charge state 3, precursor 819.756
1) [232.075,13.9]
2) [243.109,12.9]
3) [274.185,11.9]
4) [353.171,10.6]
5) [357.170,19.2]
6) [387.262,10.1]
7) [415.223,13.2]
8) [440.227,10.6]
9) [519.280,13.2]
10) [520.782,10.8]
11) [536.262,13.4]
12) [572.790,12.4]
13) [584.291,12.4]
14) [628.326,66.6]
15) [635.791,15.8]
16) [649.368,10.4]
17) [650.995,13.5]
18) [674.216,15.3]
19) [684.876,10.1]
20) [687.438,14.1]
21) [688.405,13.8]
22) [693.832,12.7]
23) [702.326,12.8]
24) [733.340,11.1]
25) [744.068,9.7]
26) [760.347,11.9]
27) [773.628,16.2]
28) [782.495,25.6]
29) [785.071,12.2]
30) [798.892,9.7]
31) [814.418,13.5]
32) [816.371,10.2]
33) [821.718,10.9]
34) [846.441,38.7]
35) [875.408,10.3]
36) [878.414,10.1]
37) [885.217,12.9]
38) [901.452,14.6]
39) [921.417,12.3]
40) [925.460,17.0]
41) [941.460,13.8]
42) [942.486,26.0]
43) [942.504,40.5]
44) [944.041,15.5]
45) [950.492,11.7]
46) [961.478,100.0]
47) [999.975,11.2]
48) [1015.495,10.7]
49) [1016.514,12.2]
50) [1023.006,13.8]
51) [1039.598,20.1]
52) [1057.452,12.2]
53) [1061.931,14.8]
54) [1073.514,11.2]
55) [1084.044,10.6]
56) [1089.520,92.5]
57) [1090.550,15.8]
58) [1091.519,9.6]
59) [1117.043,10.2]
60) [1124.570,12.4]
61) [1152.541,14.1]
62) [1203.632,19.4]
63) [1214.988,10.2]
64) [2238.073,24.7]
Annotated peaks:
| m/z | ion |
|---|---|
| 243.109 | b2 |
| 274.185 | y2 |
| 415.223 | y7-NH3(2+) |
| 519.280 | b9-H2O(2+) |
| 536.262 | y9-H2O(2+) |
| 628.326 | b11(2+) |
| 684.876 | b12(2+) |
| 846.441 | y7 |
| 925.460 | b8-NH3 |
| 942.486 | b8 |
| 961.478 | y8 |
| 1084.044 | b19-NH3(2+) |
| 1089.520 | y9 |
Suggested sequence: QNLSKEELIAELQDC[Carbamidomethyl]EGLIVR
Reliability: very likely, 90%
Lower-ranked matches: none found
Mods: carbamidomethylation on C15 | Matched intensity: 38% | Bond coverage: 7 of 20 | Species: Mus musculus | Residues the ladder does not order: Q1-N2, L3-L8, I9-E11, C15-I19, V20-R21

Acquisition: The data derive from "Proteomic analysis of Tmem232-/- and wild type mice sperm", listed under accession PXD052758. The sample comes from Mus musculus. Sample details: material: sperm from caudal epididymis; time: 8 weeks old; multiplexed genotypes: Tmem232 knockout and wild type. Protein digestion was performed with trypsin. Analysis was carried out on timsTOF Pro. Fragment peaks have been charge-reduced to 1+ wherever their charge could be determined.